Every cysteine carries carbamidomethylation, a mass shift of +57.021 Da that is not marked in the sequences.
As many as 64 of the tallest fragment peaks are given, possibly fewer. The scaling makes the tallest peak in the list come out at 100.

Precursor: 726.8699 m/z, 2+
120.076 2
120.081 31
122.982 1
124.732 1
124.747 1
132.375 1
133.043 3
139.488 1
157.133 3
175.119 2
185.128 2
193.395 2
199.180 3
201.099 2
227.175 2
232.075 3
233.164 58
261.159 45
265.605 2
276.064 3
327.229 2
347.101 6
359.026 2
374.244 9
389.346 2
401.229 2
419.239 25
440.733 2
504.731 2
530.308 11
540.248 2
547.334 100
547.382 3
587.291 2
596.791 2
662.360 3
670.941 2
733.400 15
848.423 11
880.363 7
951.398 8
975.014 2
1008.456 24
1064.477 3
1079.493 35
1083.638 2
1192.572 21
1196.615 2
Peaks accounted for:
547.334: y4
662.360: y5
733.400: y6
848.423: y7
1008.456: y8
504.731: y8^2+
1079.493: y9
540.248: y9^2+
1192.572: y10
596.791: y10^2+
261.159: b2
374.244: b3
530.308: y4-NH3
233.164: a2
157.133: int. LA-CO
185.128: int. LA
199.180: int. LL-CO
227.175: int. LL
232.075: int. AC
276.064: int. CD
347.101: int. ACD
401.229: int. PFR
120.081: F immonium
133.043: C(cam) immonium
Hits:
1. FLLACDADPFRK | 99%
Modified residues: only the fixed ones
Elemental formula: C66H101N17O18S
Monoisotopic mass: 1451.7231 Da
Precursor mass error: +1.5 ppm
Cleavages seen: 7 of 11
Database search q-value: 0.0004
Precursor neutral mass: 1451.725 Da

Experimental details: Enzyme used for proteolysis: trypsin. The mass spectrometer was Orbitrap Fusion.